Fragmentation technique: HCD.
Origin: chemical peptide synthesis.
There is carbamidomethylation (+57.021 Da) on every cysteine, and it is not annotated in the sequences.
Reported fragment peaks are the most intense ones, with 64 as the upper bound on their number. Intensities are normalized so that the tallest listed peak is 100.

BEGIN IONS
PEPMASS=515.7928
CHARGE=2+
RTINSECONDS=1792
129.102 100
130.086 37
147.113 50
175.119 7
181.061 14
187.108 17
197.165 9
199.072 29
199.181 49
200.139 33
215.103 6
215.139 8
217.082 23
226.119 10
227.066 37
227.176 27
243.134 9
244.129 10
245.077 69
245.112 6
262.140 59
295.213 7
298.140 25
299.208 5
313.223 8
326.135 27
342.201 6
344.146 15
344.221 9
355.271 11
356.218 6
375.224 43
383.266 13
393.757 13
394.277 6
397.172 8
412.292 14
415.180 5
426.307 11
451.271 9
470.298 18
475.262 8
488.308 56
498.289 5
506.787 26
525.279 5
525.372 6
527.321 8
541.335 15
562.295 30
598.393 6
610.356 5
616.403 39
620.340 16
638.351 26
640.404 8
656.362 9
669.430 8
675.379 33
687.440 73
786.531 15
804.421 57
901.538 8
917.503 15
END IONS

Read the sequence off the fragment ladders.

Neutral mass 1029.571 Da (precursor m/z 515.7928, 2+).

We read the y series from the C-terminus, starting from water plus a proton (19.018):
y1 147.113: +128.095 = K
y2 262.140: +115.027 = D
y3 375.224: +113.084 = L/I
y4 488.308: +113.084 = L/I
y5 616.403: +128.095 = K
y6 687.440: +71.037 = A
y8 901.538: +214.098 = a gap that fits D + V (order open)
Taking the last y ion from MH+ leaves 129.04 = E

b ladder, read from the N-terminal end, beginning with a proton (1.007):
b2 245.077: +244.070 = a gap that fits D + E, or M(+15.99) + P (order open)
b3 344.146: +99.069 = V
b4 415.180: +71.034 = A
b6 656.362: +241.182 = a gap that fits K + L/I (order open)
From the final b ion to the whole peptide (MH+ minus water): 356.21 = a stretch of undetermined residues

Between the cleavages of b 245.077 and y 901.538, by the precursor mass: 115.03 = D

The matched peptide reads EDVAKLLDK and has a calculated mass of 1029.571 Da. These steps cannot tell L from I.

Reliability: 0.99
Peak assignments: 129.102 (y1-H2O), 130.086 (y1-NH3), 147.113 (y1), 187.108 (DV-CO internal), 200.139 (AK internal), 215.103 (DV internal), 217.082 (a2), 227.066 (b2-H2O), 244.129 (y2-H2O), 245.077 (b2), 245.112 (y2-NH3), 262.140 (y2), 299.208 (VAK internal), 313.223 (AKL internal), 326.135 (b3-H2O), 342.201 (LLD internal), 344.146 (b3), 344.221 (y6^2), 355.271 (KLL internal), 375.224 (y3), 393.757 (y7^2), 397.172 (b4-H2O), 412.292 (VAKL internal), 415.180 (b4), 426.307 (AKLL internal), 451.271 (y8^2), 470.298 (y4-H2O), 488.308 (y4), 506.787 (prec-H2O^2), 598.393 (y5-H2O), 616.403 (y5), 638.351 (b6-H2O), 656.362 (b6), 669.430 (y6-H2O), 687.440 (y6), 901.538 (y8)
Likely interfering peptide: ILELSTQAR [z=2] - 175.119 (y1), 227.176 (b2), 356.218 (b3), 475.262 (y4), 562.295 (y5), 675.379 (y6), 804.421 (y7), 917.503 (y8)